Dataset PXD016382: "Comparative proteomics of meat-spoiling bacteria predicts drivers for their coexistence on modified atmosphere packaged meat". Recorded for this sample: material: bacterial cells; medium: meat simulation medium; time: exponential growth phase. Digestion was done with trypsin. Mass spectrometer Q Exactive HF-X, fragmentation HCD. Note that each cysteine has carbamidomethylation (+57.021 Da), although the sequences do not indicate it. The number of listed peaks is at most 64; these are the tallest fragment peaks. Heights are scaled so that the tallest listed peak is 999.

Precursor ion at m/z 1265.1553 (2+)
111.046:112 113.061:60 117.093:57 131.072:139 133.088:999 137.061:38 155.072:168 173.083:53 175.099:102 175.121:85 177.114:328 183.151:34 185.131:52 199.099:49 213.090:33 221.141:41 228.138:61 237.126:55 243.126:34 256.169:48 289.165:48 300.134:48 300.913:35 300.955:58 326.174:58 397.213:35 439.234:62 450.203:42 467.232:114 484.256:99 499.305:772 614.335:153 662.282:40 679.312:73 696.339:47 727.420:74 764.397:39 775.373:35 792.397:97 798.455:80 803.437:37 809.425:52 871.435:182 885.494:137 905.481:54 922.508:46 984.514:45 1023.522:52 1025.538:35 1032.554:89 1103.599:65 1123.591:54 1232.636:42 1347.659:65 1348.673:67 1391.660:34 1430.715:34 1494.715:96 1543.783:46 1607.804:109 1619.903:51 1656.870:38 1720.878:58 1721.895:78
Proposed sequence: ALANNPDILLM[+15.9949]DEAFSALDPLNR (prob. 0.99)
Chemical formula: C110H177N29O37S
Monoisotopic mass: 2528.2581 Da
Mass error: +15.0 ppm
Cleavages seen: 18 of 22
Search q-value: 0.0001
Stretches of unproven order: A1-L2, P6-D7, P20-L21
Ions assigned:
175.121	y1
289.165	y2
499.305	y4
614.335	y5
727.420	y6
798.455	y7
885.494	y8
1032.554	y9
1103.599	y10
1232.636	y11
1347.659	y12
1494.715	y13
1607.804	y14
1720.878	y15
1023.522	y18^2
185.131	b2
256.169	b3
484.256	b5
696.339	b7
809.425	b8
922.508	b9
1430.715	y13-CH4SO
1656.870	y15-CH4SO
467.232	b5-NH3
679.312	b7-NH3
792.397	b8-NH3
905.481	b9-NH3
213.090	internal PD
228.138	internal LN
300.134	internal ANN
326.174	internal PDI
397.213	internal ALDP
1348.673	y12 isotope
1721.895	y15 isotope